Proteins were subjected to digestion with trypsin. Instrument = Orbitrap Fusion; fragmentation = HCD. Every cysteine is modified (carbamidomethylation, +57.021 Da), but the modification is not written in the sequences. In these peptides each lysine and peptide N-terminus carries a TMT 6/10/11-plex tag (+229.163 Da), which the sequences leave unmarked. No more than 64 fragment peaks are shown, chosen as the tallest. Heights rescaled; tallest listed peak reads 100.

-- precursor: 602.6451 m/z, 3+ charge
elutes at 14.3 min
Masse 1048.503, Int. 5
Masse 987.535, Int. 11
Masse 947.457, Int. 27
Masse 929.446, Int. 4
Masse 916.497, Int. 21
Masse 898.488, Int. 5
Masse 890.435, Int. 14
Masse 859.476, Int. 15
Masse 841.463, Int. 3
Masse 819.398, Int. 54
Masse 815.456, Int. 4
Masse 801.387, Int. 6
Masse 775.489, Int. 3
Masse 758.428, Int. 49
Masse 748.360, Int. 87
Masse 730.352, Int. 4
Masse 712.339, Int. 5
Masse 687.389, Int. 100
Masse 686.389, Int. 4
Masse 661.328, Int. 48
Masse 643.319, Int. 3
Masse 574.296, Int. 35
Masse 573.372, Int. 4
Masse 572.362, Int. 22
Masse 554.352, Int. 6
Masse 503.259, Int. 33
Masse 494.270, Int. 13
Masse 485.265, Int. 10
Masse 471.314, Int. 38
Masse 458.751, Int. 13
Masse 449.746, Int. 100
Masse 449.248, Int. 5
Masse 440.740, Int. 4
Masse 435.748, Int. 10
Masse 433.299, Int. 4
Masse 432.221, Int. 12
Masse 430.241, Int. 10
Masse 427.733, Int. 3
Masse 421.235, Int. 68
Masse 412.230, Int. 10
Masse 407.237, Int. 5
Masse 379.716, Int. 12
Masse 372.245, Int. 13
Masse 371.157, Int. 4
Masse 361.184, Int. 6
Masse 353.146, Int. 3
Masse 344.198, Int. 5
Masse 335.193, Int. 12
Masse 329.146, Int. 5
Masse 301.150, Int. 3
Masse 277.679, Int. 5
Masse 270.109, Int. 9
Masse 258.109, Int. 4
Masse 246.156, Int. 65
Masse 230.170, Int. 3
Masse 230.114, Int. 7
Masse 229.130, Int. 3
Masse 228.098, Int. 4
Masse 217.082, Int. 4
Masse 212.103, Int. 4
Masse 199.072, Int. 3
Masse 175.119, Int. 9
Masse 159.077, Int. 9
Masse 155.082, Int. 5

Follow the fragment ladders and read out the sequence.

The precursor at m/z 602.6451 with charge 3+ has a neutral mass of 1804.913 Da.

y-ion series, C-terminus onward, starting at 19.018 (water plus a proton):
y1 175.119: +156.101 = R
y2 246.156: +71.037 = A
y3 361.184: +115.028 = D
y4 432.221: +71.037 = A
y5 503.259: +71.038 = A
y6 574.296: +71.037 = A
y7 661.328: +87.032 = S
y8 748.360: +87.032 = S
y9 819.398: +71.038 = A
y10 890.435: +71.037 = A
y11 947.457: +57.022 = G
y12 1048.503: +101.046 = T
End of the y ladder to MH+: 757.42 = an open gap

Series: b; read from: N-terminus; start: a proton (1.007):
b2 372.245: +371.238 = a mass that would fit A + A, after taking off the terminal +229.16
b3 471.314: +99.069 = V
b4 572.362: +101.048 = T
b5 687.389: +115.027 = D
b6 758.428: +71.039 = A
b7 859.476: +101.048 = T
b8 916.497: +57.021 = G
b9 987.535: +71.038 = A

Reading, N- to C-terminus: (371.238 Da)VTDATGAASSAAADAR (unresolved stretches are given as masses).

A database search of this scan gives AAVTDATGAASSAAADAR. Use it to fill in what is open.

371.238 = [TMT6plex]-AA (calculated 371.237)
Calculated mass 1804.912 Da; observed 1804.913 Da.

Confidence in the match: firm
Annotated peaks: 159.08: int(TG); 175.12: y1; 199.07: int(TD-H2O); 212.10: int(ATG-H2O); 217.08: int(TD); 229.13: y2-NH3; 230.11: int(ATG); 230.17: whole tag; 246.16: y2; 258.11: int(AAD); 301.15: int(ATGA); 329.15: int(AAAD); 361.18: y3; 372.25: b2; 432.22: y4; 471.31: b3; 503.26: y5; 554.35: b4-H2O; 572.36: b4; 574.30: y6; 643.32: y7-H2O; 661.33: y7; 687.39: b5; 730.35: y8-H2O; 748.36: y8; 758.43: b6; 801.39: y9-H2O; 819.40: y9; 841.46: b7-H2O; 859.48: b7; 890.44: y10; 898.49: b8-H2O; 916.50: b8; 929.45: y11-H2O; 947.46: y11; 987.54: b9; 1048.50: y12